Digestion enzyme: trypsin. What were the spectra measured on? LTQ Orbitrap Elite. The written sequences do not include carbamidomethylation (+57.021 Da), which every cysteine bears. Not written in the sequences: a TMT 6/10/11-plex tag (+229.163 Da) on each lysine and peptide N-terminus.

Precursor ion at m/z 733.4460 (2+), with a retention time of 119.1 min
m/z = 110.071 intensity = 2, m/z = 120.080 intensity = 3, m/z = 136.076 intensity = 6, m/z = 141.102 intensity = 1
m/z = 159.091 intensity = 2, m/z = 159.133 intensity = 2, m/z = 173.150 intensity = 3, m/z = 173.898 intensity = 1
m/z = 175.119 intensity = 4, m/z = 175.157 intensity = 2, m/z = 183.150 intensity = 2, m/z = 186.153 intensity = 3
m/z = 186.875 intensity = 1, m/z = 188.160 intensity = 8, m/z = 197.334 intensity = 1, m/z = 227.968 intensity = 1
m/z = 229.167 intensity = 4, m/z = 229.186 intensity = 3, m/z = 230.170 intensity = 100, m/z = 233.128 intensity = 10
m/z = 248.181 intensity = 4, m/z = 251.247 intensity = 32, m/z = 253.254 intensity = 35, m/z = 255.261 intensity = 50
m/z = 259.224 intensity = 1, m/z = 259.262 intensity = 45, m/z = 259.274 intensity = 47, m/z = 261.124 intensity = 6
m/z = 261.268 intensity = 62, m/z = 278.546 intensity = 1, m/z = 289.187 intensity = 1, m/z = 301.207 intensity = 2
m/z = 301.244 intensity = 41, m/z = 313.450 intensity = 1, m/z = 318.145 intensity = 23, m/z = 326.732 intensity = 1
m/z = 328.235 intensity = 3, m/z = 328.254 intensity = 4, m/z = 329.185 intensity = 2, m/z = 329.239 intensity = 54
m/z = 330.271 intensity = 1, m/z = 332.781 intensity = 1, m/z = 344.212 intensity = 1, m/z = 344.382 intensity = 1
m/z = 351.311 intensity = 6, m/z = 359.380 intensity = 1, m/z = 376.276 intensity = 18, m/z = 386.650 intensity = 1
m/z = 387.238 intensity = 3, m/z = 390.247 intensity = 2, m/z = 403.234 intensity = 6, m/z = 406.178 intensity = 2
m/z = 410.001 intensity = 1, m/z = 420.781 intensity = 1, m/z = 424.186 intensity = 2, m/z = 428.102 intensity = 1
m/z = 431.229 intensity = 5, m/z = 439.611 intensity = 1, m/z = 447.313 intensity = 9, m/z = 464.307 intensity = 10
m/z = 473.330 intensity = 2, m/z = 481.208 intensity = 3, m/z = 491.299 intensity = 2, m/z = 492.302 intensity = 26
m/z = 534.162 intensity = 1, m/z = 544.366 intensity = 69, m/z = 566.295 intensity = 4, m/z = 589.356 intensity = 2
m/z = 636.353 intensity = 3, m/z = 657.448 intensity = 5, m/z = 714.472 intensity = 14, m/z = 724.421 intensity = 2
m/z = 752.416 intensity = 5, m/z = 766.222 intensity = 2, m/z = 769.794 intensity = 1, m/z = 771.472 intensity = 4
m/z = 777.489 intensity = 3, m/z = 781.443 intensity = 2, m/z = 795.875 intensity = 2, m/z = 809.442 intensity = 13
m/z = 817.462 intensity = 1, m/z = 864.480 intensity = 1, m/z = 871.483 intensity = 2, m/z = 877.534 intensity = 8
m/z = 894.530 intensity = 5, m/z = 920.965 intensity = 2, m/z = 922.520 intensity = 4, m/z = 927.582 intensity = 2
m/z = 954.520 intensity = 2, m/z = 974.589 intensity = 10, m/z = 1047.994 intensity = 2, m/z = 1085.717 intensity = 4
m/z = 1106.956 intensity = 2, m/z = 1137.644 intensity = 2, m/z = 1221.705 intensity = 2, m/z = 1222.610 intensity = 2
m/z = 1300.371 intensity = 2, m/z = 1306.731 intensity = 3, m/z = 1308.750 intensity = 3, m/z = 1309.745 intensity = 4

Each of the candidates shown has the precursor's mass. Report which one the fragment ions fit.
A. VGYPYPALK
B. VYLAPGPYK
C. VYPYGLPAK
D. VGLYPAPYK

Best fit: C
The b and y ion matches total 5 for A, 5 for B, 14 for C and 3 for D.

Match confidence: confident, 99%
Fragment assignments: {"136.076": "immonium Y", "230.170": "tag ion", "301.244": "a1", "318.145": "int(PYG)", "329.239": "b1", "376.276": "y1", "424.186": "int(YPY)", "431.229": "int(PYGL)", "447.313": "y2", "464.307": "a2", "481.208": "int(YPYG)", "492.302": "b2", "544.366": "y3", "589.356": "b3", "657.448": "y4", "714.472": "y5", "724.421": "a4", "752.416": "b4", "781.443": "a5", "809.442": "b5", "877.534": "y6", "894.530": "a6", "922.520": "b6", "974.589": "y7", "1137.644": "y8"}